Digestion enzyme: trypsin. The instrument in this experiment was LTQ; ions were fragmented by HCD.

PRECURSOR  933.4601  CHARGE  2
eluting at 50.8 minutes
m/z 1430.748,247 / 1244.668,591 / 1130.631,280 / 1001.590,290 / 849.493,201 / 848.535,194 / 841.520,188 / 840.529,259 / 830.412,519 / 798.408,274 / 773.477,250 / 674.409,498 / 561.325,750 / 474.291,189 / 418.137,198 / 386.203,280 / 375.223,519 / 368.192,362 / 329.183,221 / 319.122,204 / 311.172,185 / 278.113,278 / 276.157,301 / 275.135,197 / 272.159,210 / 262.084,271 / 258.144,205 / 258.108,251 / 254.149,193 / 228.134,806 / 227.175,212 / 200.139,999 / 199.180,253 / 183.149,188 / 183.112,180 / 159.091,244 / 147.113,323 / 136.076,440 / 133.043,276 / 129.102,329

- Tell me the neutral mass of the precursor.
  The m/z less the proton mass (1.00728), all multiplied by 2, is 1864.906 Da.

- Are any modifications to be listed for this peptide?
  Yes. Modification(s): carbamidomethylation on C4.

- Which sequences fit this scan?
  SSTC[Carbamidomethyl]WNEDLVISVVEK, 90%

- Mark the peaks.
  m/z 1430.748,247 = y12 / 1244.668,591 = y11 / 1130.631,280 = y10 / 1001.590,290 = y9 / 849.493,201 = ? / 848.535,194 = ? / 841.520,188 = ? / 840.529,259 = ? / 830.412,519 = ? / 798.408,274 = ? / 773.477,250 = y7 / 674.409,498 = y6 / 561.325,750 = y5 / 474.291,189 = y4 / 418.137,198 = b4-18 / 386.203,280 = ? / 375.223,519 = y3 / 368.192,362 = ? / 329.183,221 = ? / 319.122,204 = ? / 311.172,185 = ? / 278.113,278 = ? / 276.157,301 = y2 / 275.135,197 = ? / 272.159,210 = ? / 262.084,271 = ? / 258.144,205 = y2-18 / 258.108,251 = b3-18 / 254.149,193 = ? / 228.134,806 = ? / 227.175,212 = ? / 200.139,999 = ? / 199.180,253 = ? / 183.149,188 = ? / 183.112,180 = ? / 159.091,244 = immonium W / 147.113,323 = y1 / 136.076,440 = ? / 133.043,276 = immonium C(cam) / 129.102,329 = y1-18

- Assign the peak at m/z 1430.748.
  m/z 1430.748 represents y12, namely the last 12 residues (WNEDLVISVVEK), charge 1+.

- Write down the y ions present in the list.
  y1, y2, y3, y4, y5, y6, y7, y9, y10, y11 and y12.

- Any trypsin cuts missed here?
  None.

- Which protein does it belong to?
  Protein ECERIFERUM 2 (CER2, Q39048), residues 292 to 307; the same sequence is also encoded elsewhere (other genes: 1).